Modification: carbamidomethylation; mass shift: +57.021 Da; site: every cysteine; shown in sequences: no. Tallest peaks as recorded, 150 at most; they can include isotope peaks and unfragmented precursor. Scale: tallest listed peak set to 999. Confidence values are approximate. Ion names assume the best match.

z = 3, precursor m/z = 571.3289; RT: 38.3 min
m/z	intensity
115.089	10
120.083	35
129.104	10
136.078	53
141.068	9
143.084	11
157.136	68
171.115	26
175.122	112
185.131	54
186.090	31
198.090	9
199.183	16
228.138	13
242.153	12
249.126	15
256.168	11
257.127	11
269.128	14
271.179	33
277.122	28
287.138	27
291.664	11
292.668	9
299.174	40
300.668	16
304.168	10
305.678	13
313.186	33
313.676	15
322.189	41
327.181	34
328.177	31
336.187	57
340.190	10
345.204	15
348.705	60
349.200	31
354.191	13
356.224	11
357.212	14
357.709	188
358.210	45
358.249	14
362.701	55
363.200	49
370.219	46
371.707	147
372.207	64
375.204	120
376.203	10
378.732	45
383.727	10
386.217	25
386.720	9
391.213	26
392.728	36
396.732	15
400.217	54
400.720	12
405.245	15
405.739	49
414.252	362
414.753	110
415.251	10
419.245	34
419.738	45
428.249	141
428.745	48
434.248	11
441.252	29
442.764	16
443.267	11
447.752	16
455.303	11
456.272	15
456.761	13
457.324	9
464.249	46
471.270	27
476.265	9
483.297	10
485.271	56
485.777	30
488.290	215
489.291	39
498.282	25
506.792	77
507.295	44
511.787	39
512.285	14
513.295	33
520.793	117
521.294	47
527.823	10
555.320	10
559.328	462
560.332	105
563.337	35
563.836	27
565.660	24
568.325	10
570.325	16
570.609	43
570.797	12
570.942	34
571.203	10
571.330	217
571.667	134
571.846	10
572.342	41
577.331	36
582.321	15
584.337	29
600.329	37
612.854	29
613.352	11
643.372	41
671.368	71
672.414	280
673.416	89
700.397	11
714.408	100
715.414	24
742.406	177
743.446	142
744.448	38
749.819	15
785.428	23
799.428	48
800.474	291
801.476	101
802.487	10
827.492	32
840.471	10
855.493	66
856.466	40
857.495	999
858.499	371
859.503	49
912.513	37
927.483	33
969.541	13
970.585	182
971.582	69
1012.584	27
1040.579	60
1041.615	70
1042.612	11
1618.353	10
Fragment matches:
ion	m/z
y9	857.495
y5	559.328
y9 13C	858.499
y8	800.474
y6	672.414
precursor^3	571.330
y4	488.290
y10	970.585
b8	742.406
b8^2	371.707
y7	743.446
b9^2	428.249
precursor^3 13C	571.667
y3	375.204
b12^2	520.793
y1	175.122
y5 13C	560.332
y8 13C	801.476
a8	714.408
y6 13C	673.416
b7	671.368
y11	1041.615
y10 13C	971.582
internal AL-CO	157.136
b9	855.493
b8^2 13C	372.207
b12	1040.579
b7^2	336.187
b11^2	485.271
b8-H2O^2	362.701
internal AL	185.131
y9 13C2	859.503
b8-H2O^2 13C	363.200
b12^2 13C	521.294
b9-NH3^2	419.738
a7	643.372
internal ALGG	299.174
b12-H2O^2	511.787
y4 13C	489.291
y7 13C	744.448
b6	600.329
b10	912.513
b13^2	577.331
b9-H2O^2	419.245
b7-H2O^2	327.181
b5	513.295
a9	827.492
b3	328.177
internal GGA	186.090
b11^2 13C	485.777
b14^2	612.854
a12	1012.584
y2-NH3	287.138
internal LG	171.115
a8 13C	715.414
precursor-NH3^3	565.660
b6^2	300.668
b10-H2O^2	447.752
b6-H2O	582.321
b4	456.272
b12-H2O^2 13C	512.285
b11	969.541
internal LGG	228.138
b10^2	456.761
internal ALG	242.153
internal AAL	256.168
b14^2 13C	613.352
b6-H2O^2	291.664
internal AA	143.084
y11 13C	1042.612
b13-H2O^2	568.325
internal AA-CO	115.089
y2	304.168
y9-NH3	840.471
b11-H2O^2	476.265
Top candidate: GRNKGSAALGGALALAER
Match confidence: 99%
Mods: none | Elemental formula: C71H126N26O23 | Monoisotopic mass: 1710.9489 Da | Bond coverage: 15 of 17 | From protein: Mitotic-spindle organizing protein 2B (MZT2B, Q6NZ67) | Position in protein: 107-124 | Organism: Homo sapiens | Residues the ladder does not order: G1-N3

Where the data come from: The sample material stems from Homo sapiens. The digesting enzyme was trypsin. Precursors were fragmented using HCD.